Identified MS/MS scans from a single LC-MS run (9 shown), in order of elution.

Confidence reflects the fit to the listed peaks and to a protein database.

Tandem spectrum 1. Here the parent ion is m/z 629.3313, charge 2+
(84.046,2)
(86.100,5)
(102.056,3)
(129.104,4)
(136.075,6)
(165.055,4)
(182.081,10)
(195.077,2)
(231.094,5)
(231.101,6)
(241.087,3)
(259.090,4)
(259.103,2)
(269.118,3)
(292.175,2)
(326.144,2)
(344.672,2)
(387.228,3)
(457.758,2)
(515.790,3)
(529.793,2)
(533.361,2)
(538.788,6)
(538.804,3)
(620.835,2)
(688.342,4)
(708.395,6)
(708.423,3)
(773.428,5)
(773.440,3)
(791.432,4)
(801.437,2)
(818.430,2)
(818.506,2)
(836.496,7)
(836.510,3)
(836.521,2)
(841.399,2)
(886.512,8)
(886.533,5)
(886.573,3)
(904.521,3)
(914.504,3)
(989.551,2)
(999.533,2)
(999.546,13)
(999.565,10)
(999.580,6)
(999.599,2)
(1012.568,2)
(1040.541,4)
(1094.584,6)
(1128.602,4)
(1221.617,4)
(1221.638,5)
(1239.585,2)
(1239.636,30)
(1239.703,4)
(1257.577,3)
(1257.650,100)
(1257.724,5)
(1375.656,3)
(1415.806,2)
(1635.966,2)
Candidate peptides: {"EEYKRILGSY": 0.99}
Monoisotopic mass: 1256.6401 Da
Explained intensity: 49%
Bond coverage: 6 of 9
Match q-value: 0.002
Protein: Mitochondrial coenzyme A transporter SLC25A42 (SLC25A42, Q86VD7)
Assigned peaks: a1+ at 102.056; immonium Y at 136.075; y1+ at 182.081; a2+ at 231.101; b2+ at 259.090; y2+ at 269.118; b5-H2O++ at 344.672; b7-H2O++ at 457.758; b9-H2O++ at 529.793; b9++ at 538.788; b5-H2O+ at 688.342; y6+ at 708.395; b6-H2O+ at 801.437; y7+ at 836.496; b7-H2O+ at 914.504; b8+ at 989.551; y8+ at 999.565; y9+ at 1128.602; prec+ at 1257.650

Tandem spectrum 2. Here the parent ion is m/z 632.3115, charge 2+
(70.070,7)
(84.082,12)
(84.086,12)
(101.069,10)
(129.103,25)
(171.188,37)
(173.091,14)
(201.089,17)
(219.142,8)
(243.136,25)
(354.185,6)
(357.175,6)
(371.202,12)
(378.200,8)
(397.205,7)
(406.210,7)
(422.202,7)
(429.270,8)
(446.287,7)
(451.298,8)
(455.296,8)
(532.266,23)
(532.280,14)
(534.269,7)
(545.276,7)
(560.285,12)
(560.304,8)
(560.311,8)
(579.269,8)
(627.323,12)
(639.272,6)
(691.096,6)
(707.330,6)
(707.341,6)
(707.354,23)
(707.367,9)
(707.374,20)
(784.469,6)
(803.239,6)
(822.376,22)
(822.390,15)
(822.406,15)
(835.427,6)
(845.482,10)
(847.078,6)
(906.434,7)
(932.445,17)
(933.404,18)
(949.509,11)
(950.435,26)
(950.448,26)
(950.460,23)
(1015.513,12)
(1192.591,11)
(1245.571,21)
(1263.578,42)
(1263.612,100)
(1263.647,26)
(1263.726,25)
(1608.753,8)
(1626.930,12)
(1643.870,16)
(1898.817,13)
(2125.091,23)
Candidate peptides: {"AEIQDFHRTF": 0.99}
Monoisotopic mass: 1262.6044 Da
Explained intensity: 29%
Bond coverage: 6 of 9
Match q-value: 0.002
Protein: Partitioning defective 3 homolog (PARD3, Q8TEW0)
Assigned peaks: a2+ at 173.091; b2+ at 201.089; y5++ at 354.185; y3-NH3+ at 406.210; y8++ at 532.266; y4+ at 560.285; y5+ at 707.367; y6+ at 822.390; y7-H2O+ at 932.445; y7-NH3+ at 933.404; y7+ at 950.448; y9+ at 1192.591; prec+ at 1263.612

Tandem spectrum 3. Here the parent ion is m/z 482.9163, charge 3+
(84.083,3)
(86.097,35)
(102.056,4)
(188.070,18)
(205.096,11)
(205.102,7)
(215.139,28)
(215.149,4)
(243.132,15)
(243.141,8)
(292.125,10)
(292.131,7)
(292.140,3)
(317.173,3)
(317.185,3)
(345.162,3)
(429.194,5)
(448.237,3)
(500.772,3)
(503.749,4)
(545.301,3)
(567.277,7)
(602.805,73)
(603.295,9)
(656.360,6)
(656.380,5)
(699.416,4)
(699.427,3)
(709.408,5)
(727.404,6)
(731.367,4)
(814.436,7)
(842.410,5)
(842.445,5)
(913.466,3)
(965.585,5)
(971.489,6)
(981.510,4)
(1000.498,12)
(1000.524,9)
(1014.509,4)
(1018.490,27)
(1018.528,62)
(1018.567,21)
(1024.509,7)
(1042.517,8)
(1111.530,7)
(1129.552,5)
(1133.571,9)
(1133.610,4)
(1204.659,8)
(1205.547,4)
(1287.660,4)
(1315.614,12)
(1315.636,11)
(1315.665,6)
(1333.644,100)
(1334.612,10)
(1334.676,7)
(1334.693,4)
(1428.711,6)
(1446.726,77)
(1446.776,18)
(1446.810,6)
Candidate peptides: {"LEADIREEKASW": 0.99}
Monoisotopic mass: 1445.7151 Da
Explained intensity: 59%
Bond coverage: 6 of 11
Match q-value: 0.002
Protein: Tripartite motif-containing protein 5 (TRIM5, Q9C035)
Assigned peaks: immonium L/I at 86.097; immonium E at 102.056; y1+ at 205.096; a2+ at 215.139; b2+ at 243.132; y2+ at 292.131; y3-H2O+ at 345.162; b4+ at 429.194; y8-H2O++ at 500.772; y9++ at 567.277; y10++ at 602.805; y8-H2O+ at 1000.524; y8+ at 1018.528; y9+ at 1133.571; y11-H2O+ at 1315.636; y11+ at 1333.644; prec+ at 1446.726

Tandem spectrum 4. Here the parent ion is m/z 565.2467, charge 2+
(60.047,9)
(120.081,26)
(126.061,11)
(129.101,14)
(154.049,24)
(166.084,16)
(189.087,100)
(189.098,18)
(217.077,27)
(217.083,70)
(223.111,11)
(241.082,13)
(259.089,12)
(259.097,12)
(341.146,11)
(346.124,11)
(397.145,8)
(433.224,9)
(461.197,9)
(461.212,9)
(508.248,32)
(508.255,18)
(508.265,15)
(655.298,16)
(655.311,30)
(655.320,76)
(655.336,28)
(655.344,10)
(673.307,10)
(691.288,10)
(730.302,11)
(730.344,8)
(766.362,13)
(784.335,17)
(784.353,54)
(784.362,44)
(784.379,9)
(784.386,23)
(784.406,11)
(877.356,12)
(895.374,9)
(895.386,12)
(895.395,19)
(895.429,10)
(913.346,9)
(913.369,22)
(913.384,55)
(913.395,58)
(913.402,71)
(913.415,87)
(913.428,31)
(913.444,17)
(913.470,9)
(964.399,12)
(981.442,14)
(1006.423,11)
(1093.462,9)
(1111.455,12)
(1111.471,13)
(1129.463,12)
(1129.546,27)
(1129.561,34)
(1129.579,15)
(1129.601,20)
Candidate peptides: {"SEEEFREGF": 0.99}
Monoisotopic mass: 1128.4724 Da
Explained intensity: 34%
Bond coverage: 6 of 8
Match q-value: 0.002
Protein: Elongator complex protein 5 (ELP5, Q8TE02)
Assigned peaks: immonium F at 120.081; y1+ at 166.084; a2+ at 189.087; b2+ at 217.083; y2+ at 223.111; b3+ at 346.124; y4+ at 508.248; y5+ at 655.320; y6+ at 784.362; y7-H2O+ at 895.395; y7+ at 913.402; b8+ at 964.399

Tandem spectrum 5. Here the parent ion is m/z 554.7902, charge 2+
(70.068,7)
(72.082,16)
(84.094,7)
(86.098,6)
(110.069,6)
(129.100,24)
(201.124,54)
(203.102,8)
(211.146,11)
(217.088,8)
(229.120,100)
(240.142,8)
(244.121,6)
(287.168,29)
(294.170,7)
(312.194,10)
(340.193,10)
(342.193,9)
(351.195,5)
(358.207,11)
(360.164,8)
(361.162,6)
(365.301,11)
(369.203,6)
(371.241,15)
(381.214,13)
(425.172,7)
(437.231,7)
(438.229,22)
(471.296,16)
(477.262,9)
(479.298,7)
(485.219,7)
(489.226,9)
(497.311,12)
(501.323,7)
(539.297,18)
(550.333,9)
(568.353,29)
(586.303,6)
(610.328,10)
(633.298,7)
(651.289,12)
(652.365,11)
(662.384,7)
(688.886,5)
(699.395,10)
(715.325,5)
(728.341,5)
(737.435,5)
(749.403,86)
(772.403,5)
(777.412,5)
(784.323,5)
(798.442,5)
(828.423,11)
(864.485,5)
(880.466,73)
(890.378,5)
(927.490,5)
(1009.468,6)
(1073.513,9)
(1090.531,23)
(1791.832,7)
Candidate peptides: {"VEMPLTGKAY": 0.99}
Monoisotopic mass: 1107.5634 Da
Explained intensity: 39%
Bond coverage: 6 of 9
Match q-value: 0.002
Protein: Splicing factor Cactin (CACTIN, Q8WUQ7)
Assigned peaks: immonium P at 70.068; immonium V at 72.082; immonium L/I at 86.098; a2+ at 201.124; b2+ at 229.120; int PLT at 312.194; int TGKA at 358.207; b3+ at 360.164; y3+ at 381.214; y4+ at 438.229; int PLTGK at 497.311; y6+ at 652.365; y8+ at 880.466; b9+ at 927.490

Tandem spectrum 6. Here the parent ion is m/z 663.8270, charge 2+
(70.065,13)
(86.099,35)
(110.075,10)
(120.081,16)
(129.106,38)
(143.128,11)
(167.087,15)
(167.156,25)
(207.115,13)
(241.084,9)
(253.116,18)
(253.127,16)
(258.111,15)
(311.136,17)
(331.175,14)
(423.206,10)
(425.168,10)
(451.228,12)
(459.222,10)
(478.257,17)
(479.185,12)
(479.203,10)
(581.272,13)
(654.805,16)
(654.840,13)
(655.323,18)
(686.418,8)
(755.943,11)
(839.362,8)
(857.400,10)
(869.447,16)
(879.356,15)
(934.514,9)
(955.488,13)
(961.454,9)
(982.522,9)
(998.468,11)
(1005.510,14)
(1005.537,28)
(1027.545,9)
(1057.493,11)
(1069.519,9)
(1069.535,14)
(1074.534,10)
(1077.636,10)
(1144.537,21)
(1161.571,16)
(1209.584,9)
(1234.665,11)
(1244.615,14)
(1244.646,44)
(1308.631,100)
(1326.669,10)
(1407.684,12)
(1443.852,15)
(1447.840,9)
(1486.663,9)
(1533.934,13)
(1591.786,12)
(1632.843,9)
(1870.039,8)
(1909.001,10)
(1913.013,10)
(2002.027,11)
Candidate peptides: {"QEAEM[Oxidation]LRSISF": 0.99}
Monoisotopic mass: 1325.6286 Da
Explained intensity: 27%
Bond coverage: 5 of 10
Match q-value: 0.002
Protein: Cleavage stimulation factor subunit 1 (CSTF1, Q05048)
Assigned peaks: immonium L/I at 86.099; immonium F at 120.081; b2-NH3+ at 241.084; y2+ at 253.116; b2+ at 258.111; b3-H2O+ at 311.136; b10++ at 581.272; prec-H2O++ at 654.805; y7+ at 869.447; b8+ at 961.454; y9-CH4SO+ at 1005.537; b9-NH3+ at 1057.493; y9+ at 1069.535; b9+ at 1074.534; b10-NH3+ at 1144.537; b10+ at 1161.571

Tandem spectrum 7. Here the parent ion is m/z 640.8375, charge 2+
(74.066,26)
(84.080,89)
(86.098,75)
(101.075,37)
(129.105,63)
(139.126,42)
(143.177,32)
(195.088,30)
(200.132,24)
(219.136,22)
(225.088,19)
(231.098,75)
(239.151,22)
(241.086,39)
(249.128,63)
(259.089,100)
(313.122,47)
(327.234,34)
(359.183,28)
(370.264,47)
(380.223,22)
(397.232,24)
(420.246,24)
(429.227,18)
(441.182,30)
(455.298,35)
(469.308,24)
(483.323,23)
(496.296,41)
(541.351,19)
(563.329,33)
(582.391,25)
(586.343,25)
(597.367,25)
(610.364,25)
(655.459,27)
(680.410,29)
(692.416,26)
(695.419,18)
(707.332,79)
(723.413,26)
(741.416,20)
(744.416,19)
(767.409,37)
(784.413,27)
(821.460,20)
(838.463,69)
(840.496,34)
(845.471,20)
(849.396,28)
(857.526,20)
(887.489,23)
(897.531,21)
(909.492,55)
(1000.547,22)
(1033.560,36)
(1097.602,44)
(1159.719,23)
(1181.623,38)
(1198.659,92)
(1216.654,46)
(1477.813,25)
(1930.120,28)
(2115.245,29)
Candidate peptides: {"EELAAKVVQM[Oxidation]F": 0.99}
Monoisotopic mass: 1279.6482 Da
Explained intensity: 32%
Bond coverage: 7 of 10
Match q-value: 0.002
Protein: BLOC-2 complex member HPS3 (HPS3, Q969F9)
Assigned peaks: immonium K-NH3 at 84.080; immonium L/I at 86.098; a2+ at 231.098; b2-H2O+ at 241.086; b2+ at 259.089; y2+ at 313.122; y3+ at 441.182; int KVVQ at 455.298; b7-H2O+ at 723.413; b7+ at 741.416; y6+ at 767.409; y7+ at 838.463; b8+ at 840.496; y8+ at 909.492

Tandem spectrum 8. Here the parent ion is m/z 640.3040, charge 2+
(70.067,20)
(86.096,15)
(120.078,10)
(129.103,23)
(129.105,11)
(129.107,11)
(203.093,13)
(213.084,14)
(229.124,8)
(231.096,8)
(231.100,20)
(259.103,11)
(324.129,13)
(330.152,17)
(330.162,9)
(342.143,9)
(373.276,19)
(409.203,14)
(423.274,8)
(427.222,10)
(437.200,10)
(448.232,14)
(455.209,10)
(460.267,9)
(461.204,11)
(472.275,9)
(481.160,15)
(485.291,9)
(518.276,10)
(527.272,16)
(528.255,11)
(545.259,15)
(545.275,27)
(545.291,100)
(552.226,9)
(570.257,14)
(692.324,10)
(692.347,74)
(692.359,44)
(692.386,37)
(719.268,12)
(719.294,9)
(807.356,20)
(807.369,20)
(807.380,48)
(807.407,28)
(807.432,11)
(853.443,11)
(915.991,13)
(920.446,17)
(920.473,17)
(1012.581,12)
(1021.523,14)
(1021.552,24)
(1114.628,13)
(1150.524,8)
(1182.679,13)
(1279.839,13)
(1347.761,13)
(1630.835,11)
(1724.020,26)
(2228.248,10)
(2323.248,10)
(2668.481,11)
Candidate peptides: {"EETLDFPRSW": 0.99}
Monoisotopic mass: 1278.5881 Da
Explained intensity: 32%
Bond coverage: 6 of 9
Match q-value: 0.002
Protein: RRP12-like protein (RRP12, Q5JTH9)
Assigned peaks: immonium P at 70.067; immonium L/I at 86.096; immonium F at 120.078; a2+ at 231.096; y3+ at 448.232; b4-H2O+ at 455.209; y4-H2O+ at 527.272; y4-NH3+ at 528.255; y4+ at 545.291; y5+ at 692.347; y6+ at 807.380; y7+ at 920.473; y8+ at 1021.523

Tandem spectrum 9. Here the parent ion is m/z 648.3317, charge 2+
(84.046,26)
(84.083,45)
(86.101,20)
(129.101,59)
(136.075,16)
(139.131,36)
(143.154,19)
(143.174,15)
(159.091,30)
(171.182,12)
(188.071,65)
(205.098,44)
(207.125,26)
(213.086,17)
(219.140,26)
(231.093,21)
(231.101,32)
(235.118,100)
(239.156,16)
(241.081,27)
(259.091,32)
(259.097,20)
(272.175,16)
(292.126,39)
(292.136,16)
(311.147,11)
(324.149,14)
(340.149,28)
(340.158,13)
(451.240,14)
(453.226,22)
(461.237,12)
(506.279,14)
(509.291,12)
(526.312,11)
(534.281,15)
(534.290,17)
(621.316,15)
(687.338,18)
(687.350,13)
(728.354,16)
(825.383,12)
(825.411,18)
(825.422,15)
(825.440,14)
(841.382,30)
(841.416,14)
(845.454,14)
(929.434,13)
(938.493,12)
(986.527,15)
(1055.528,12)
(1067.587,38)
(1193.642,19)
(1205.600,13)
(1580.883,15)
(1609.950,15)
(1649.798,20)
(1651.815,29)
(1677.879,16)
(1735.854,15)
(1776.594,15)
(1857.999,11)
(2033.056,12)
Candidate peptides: {"EEVLPHWLSW": 0.99}
Monoisotopic mass: 1294.6346 Da
Explained intensity: 26%
Bond coverage: 6 of 9
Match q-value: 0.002
Protein: Importin-5 (IPO5, O00410)
Assigned peaks: immonium E-H2O at 84.046; immonium W at 159.091; y1+ at 205.098; a2+ at 231.101; b2-H2O+ at 241.081; b2+ at 259.091; y2+ at 292.126; b3-H2O+ at 340.149; int LPHW at 534.281; int PHWLS at 621.316; b6-H2O+ at 687.350; y5+ at 728.354; y6+ at 825.411; y7+ at 938.493; b8-H2O+ at 986.527

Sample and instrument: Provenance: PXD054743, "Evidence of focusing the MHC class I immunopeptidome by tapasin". The sample under study is from Homo sapiens. The study asks whether the peptide-editing chaperone tapasin focuses the MHC class I peptide repertoire toward high-affinity ligands. MHC class I peptides were eluted from 721.220 cells engineered to express tapasin and one of three closely related allomorphs: HLA-B*44:02 (tapasin dependent), HLA-B*44:05 (tapasin independent) or HLA-B*44:05 W147A (tapasin dependent). The peptides of each line were fractionated into pools and analysed by mass spectrometry. Conditions of this sample: strain: LCL 721.220; material: B-lymphoblast cell line; genotype: HLA-B*44:02 with tapasin; extract: MHC class I immunoaffinity purified peptides, acid eluted; fraction: 5. The peptides were measured without protease digestion. Note that the instrument was TripleTOF 5600.